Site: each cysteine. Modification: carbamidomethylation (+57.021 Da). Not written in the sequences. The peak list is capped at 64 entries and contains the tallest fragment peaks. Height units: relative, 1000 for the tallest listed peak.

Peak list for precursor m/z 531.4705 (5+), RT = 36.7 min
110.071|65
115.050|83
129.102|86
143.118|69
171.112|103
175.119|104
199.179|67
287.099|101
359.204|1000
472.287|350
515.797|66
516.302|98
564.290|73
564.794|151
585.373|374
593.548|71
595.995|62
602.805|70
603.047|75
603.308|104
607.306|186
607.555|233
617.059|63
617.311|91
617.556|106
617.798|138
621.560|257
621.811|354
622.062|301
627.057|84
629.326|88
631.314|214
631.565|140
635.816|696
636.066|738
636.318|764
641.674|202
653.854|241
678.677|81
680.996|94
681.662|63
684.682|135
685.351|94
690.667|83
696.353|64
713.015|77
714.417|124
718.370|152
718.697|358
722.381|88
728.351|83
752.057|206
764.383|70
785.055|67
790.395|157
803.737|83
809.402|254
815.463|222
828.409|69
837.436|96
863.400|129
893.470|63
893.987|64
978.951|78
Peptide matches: {"IGGGDTTEHIQTHFESKTELLPSR": "99%"}
PTMs: none; Chemical formula: C114H181N33O40; Calculated monoisotopic mass: 2652.3144 Da; Matched intensity: 37%; Backbone bonds with an ion: 17 of 23; From protein: AT-rich interactive domain-containing protein 1A (ARID1A, O14497); Position in protein: 1846-1869; Measured neutral mass: 2652.316 Da; Residues whose order the peaks leave open: I1-G2, I10-T12, F14-E15, S16-K17, P22-S23
Labelled peaks: 110.071: imm H, 143.118: a2, 171.112: b2, 175.119: y1, 287.099: GGGD internal, 359.204: y3, 472.287: y4, 515.797: y9^2, 585.373: y5, 641.674: y16^3, 653.854: y11^2, 684.682: y17^3, 714.417: y6, 718.370: y18^3, 722.381: y12^2, 752.057: y19^3, 790.395: y20^3, 809.402: y21^3, 815.463: y7, 828.409: y22^3, 893.470: y15^2

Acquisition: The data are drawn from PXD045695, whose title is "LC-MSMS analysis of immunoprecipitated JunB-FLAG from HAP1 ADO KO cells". Sample source (organism): Homo sapiens. Experimental condition: strain: HAP1; material: cells; genotype: ADO knockout, transfected with JUNB-FLAG plasmid; health: chronic myelogenous leukemia derived cell line; treatment: non-targeting control siRNA; dose: 25 nM siRNA; medium: IMDM; extract: JUNB-FLAG immunoprecipitation (Flag-Trap), Arg-C digest. These are HCD spectra acquired on Orbitrap Eclipse.